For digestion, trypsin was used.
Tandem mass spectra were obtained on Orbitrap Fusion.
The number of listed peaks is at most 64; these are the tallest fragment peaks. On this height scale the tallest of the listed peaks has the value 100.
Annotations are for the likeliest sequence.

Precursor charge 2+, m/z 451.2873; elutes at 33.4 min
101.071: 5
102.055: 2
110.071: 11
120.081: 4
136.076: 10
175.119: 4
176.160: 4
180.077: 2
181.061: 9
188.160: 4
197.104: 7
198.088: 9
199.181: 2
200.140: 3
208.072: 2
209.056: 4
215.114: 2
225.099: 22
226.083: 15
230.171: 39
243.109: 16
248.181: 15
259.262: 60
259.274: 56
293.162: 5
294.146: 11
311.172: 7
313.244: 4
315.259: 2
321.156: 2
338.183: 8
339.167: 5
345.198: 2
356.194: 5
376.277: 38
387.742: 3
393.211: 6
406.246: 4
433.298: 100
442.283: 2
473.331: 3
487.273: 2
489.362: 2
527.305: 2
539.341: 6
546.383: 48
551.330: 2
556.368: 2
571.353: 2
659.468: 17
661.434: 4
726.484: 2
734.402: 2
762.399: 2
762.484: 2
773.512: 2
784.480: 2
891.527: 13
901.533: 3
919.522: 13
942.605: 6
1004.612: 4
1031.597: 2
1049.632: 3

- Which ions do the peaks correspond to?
  101.071 a2; 215.114 a3; 225.099 b3-H2O; 226.083 b3-NH3; 230.171 intact tag; 243.109 b3; 338.183 b4-H2O; 339.167 b4-NH3; 356.194 b4; 376.277 y1; 433.298 y2; 442.283 parent-H2O++; 546.383 y3; 659.468 y4; 773.512 y5

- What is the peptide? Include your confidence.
  AGNLLGK[TMT6plex]
P(correct): 0.98

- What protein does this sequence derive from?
  Glycerol-3-phosphate dehydrogenase [NAD(P)+] (gpsA, P46919), residues 260 to 266.

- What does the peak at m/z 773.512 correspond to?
  The ion at m/z 773.512 is y5, corresponding to the last 5 residues (NLLGK), charge 1+.

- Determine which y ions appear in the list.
  y1, y2, y3, y4 and y5.